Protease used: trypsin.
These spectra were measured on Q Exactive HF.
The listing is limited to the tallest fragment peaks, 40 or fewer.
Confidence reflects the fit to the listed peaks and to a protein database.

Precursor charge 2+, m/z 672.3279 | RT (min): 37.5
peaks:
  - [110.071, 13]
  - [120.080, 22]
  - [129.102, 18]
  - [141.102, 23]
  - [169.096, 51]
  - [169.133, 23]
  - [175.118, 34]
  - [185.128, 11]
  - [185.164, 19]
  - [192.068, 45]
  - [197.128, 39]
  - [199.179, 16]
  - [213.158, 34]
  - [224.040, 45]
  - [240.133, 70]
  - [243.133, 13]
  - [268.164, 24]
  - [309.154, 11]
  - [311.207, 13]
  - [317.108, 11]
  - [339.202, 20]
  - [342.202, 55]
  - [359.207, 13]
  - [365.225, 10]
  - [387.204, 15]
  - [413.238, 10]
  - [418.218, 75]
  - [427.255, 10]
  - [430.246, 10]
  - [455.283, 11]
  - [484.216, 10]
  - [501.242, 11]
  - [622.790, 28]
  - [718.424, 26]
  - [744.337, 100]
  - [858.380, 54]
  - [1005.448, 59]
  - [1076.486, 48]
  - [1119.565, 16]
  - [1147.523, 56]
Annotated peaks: 175.118 -> y1 | 418.218 -> y3 | 744.337 -> y6 | 858.380 -> y7 | 1005.448 -> y8 | 1076.486 -> y9 | 1147.523 -> y10 | 622.790 -> y11++ | 197.128 -> b2 | 268.164 -> b3 | 339.202 -> b4 | 169.133 -> a2 | 311.207 -> a4 | 141.102 -> PA-CO internal | 169.096 -> PA internal | 240.133 -> PAA internal | 387.204 -> PAAF internal | 501.242 -> PAAFN internal | 120.080 -> immonium F
Ranked matches:
* VPAAFNPNDGWR, very high
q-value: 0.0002; Precursor neutral mass: 1342.641 Da; Order taken from the database: P7-D9, G10-W11